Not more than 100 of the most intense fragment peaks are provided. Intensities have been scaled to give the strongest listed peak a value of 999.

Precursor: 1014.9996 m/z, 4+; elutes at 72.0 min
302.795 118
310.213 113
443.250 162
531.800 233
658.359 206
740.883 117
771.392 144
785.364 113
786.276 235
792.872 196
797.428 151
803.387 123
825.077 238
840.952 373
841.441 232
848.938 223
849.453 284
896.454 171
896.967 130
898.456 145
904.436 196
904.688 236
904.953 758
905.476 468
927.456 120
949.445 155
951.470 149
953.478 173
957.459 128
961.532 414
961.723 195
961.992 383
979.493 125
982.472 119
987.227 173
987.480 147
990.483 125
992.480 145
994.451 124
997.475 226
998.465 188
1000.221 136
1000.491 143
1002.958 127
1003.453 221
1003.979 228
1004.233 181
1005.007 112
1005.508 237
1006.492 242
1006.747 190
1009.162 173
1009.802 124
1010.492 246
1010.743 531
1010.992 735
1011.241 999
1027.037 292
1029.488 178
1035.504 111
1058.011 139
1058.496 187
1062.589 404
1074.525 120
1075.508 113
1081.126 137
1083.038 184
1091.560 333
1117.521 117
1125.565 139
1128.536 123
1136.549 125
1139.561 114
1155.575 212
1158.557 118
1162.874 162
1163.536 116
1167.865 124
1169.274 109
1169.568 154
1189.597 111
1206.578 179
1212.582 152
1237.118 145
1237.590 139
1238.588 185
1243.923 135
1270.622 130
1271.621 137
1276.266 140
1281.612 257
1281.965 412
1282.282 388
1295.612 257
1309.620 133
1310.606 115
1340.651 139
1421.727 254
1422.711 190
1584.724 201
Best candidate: LTLDINERQEQEDYQEMLQSLAQRPAPANTNRER (0.90)
Modified residues: none
Elemental formula: C168H274N54O61S
Monoisotopic mass: 4055.9719 Da
Error: -0.6 ppm
Intensity explained: 34%
Cleavages seen: 13 of 33
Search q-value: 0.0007
Taxon: Mus musculus
Measured neutral mass: 4055.969 Da
Ion assignments: 310.21: b3-H2O, 443.25: b4, 740.88: y13++, 771.39: y6-H2O, 792.87: b13++, 797.43: y14++, 825.08: y21+++, 840.95: y15++, 896.45: y16-NH3++, 961.53: y17++, 994.45: b16-NH3++, 1002.96: b16++, 1003.45: b16++ iso1, 1010.49: b25+++, 1010.74: prec-NH3++++, 1010.99: prec-NH3++++ iso1, 1011.24: prec-NH3++++ iso2, 1027.04: y18++, 1083.04: y19-NH3++, 1091.56: y19++, 1125.57: y10, 1155.58: y20++, 1237.12: y21++, 1243.92: y31+++, 1281.61: y32+++, 1584.72: b13

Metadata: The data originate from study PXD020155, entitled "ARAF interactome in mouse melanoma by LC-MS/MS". The sample under study is from Mus musculus. Experimental condition: strain: NRAS-mutated mouse melanoma cells; material: cultured melanoma cells; medium: HAM F-12 with 10% fetal bovine serum; extract: anti-ARAF immunoprecipitation, on-bead tryptic digest. Proteolysis was carried out with trypsin. Spectra from Q Exactive HF-X, fragmentation method HCD.